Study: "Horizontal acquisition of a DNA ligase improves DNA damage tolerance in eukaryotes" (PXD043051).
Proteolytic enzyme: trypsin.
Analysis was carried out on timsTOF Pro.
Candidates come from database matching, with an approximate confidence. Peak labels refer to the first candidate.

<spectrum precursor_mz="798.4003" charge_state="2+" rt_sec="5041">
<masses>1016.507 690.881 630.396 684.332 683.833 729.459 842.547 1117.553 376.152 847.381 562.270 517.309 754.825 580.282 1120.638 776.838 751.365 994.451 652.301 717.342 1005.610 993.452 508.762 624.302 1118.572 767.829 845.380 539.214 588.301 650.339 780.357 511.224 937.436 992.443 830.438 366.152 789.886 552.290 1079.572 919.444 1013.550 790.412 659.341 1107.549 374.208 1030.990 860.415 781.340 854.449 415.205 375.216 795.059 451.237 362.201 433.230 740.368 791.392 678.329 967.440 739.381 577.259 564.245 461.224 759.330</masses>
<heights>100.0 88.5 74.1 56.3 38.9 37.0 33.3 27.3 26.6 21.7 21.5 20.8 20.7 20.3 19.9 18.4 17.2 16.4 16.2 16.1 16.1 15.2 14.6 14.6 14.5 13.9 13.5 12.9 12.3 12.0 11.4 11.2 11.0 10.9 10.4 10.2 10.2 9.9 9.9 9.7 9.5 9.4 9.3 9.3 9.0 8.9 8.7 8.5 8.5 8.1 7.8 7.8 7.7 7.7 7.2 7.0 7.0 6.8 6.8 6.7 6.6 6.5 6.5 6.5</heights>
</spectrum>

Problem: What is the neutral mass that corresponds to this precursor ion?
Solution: The value is 1594.786 Da, the product of (m/z − 1.00728) and 2.

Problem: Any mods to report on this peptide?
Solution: No reportable modification.

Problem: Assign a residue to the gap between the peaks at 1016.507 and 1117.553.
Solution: The distance between the peaks is 101.046, which fits the residue mass of threonine (T), 101.048.

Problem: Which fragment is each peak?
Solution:
y4: 564.245
y6: 790.412
y8: 1016.507
y8^2+: 508.762
y9: 1117.553
y11^2+: 659.341
b3: 366.152
b5: 580.282
y11-H2O^2+: 650.339
b4-H2O: 461.224
b5-H2O: 562.270
precursor-NH3^2+: 789.886

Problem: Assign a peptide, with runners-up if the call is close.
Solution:
#1 MFSLTPEIIEEMR (0.99)

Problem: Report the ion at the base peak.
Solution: You are looking at y8 at m/z 1016.507, which corresponds to the last 8 residues (PEIIEEMR), charge 1+.

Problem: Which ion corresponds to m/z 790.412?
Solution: At m/z 790.412 the ion is y6, which denotes the last 6 residues (IIEEMR), charge 1+.